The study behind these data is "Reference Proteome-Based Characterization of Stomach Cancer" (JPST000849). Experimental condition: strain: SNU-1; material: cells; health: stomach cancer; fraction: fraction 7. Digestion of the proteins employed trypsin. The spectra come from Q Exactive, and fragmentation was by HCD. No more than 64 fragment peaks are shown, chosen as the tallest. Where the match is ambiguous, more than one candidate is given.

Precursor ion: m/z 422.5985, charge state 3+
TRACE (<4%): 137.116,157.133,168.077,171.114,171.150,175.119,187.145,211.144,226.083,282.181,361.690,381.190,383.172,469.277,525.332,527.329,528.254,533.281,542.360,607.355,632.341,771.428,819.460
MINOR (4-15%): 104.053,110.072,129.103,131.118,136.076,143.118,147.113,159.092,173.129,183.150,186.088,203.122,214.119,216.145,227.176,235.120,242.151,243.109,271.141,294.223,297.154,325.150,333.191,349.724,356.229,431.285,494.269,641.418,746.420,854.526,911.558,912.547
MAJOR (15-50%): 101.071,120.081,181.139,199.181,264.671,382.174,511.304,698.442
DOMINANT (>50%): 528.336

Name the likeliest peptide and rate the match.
{"ILQGGVGIPHIR(+6)": "high, 99%"}

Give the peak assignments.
{"528.34": "y4", "199.18": "a2", "698.44": "y6", "264.67": "y4 2+", "511.30": "y4-NH3", "101.07": "imm. Q", "181.14": "y1", "911.56": "y9", "110.07": "imm. H", "143.12": "internal GI-CO", "431.29": "y3", "271.14": "internal GGVG", "235.12": "internal PH", "227.18": "b2", "294.22": "y2", "854.53": "y8", "183.15": "internal IP-CO", "641.42": "y5", "243.11": "internal QGG", "216.15": "y3 2+", "186.09": "internal QG", "349.72": "y6 2+", "214.12": "internal GGV", "242.15": "internal LQ", "211.14": "internal IP", "171.11": "internal GI", "469.28": "b5", "607.36": "b7-H2O"}